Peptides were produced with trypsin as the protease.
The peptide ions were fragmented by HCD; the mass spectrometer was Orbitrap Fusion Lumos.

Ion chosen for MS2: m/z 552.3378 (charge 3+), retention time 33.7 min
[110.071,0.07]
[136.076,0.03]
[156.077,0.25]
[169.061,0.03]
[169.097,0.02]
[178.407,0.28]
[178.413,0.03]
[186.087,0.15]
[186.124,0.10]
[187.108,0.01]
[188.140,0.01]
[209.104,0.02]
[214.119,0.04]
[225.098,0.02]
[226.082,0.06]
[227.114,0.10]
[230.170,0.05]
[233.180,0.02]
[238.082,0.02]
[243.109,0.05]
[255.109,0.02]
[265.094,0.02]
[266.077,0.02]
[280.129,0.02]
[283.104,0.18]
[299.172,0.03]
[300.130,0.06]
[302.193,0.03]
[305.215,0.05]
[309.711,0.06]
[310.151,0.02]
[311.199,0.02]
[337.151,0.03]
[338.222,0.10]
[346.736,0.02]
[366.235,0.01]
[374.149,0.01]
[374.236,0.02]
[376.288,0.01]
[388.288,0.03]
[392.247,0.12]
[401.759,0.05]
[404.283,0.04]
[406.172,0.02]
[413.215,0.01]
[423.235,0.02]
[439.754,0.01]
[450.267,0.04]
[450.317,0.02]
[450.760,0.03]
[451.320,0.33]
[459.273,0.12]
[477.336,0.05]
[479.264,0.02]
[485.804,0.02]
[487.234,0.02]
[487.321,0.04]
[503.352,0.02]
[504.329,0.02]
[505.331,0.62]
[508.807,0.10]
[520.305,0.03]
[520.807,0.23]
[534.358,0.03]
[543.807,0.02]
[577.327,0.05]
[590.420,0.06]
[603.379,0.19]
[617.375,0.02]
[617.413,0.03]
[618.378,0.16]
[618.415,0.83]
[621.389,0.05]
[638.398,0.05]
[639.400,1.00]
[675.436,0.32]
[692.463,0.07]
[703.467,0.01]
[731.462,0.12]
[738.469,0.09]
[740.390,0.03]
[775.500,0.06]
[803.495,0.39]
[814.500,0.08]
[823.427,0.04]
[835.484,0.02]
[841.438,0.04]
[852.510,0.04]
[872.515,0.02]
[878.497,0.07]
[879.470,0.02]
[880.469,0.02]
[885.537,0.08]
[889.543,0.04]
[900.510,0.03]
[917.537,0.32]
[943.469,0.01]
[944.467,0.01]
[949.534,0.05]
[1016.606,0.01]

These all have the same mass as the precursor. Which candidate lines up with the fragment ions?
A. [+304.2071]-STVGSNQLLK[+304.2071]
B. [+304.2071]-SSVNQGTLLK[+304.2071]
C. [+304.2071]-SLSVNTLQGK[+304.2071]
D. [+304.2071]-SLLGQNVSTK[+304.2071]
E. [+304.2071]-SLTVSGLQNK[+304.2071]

It's D: [+304.2071]-SLLGQNVSTK[+304.2071].

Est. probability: 99%
Peak identities: int VS-H2O at 169.097, int GQ at 186.087, int NV-CO at 186.124, int VS at 187.108, int NV at 214.119, int QN at 243.109, int LGQ at 299.172, int GQN at 300.130, cleaved tag at 305.215, y_3-H2O++ at 311.199, b_1 at 392.247, int LGQN at 413.215, y_1 at 451.320, a_2 at 477.336, b_2-H2O at 487.321, b_2 at 505.331, y_2-H2O at 534.358, a_3 at 590.420, b_3 at 618.415, y_3-H2O at 621.389, y_3 at 639.400, b_4 at 675.436, y_4 at 738.469, a_5 at 775.500, b_5 at 803.495, y_5-NH3 at 835.484, y_5 at 852.510, a_6 at 889.543, b_6-NH3 at 900.510, b_6 at 917.537, b_7 at 1016.606